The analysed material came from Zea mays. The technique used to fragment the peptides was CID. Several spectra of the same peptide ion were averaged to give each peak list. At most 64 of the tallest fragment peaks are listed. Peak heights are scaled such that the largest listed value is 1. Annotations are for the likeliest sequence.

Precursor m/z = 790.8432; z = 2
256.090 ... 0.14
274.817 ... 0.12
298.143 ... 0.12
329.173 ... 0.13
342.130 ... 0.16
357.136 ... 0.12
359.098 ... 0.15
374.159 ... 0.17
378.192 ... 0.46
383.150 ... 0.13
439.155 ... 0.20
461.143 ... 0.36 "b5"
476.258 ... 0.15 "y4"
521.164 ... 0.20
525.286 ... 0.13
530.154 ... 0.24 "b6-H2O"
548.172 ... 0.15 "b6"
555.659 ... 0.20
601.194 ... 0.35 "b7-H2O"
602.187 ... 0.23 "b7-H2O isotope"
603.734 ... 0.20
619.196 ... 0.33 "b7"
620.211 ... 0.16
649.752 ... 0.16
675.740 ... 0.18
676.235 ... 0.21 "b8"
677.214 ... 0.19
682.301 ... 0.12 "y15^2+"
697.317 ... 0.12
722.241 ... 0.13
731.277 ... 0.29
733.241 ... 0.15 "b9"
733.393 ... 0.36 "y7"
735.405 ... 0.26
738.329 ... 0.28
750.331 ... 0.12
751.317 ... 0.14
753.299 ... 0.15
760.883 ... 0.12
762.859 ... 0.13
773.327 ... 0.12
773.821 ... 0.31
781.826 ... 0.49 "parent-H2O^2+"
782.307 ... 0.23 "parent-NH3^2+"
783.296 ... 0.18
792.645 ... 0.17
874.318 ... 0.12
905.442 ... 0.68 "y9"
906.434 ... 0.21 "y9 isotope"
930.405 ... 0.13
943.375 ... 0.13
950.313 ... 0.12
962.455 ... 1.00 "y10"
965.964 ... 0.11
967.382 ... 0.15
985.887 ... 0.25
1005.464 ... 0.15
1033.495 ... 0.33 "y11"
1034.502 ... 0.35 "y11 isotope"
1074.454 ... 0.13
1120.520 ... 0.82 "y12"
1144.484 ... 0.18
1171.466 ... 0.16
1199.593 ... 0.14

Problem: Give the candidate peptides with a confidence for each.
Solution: C[Carbamidomethyl]GGGESAGGDTGVVAMR
Chance of being right: 99%
Alternative assignments: none close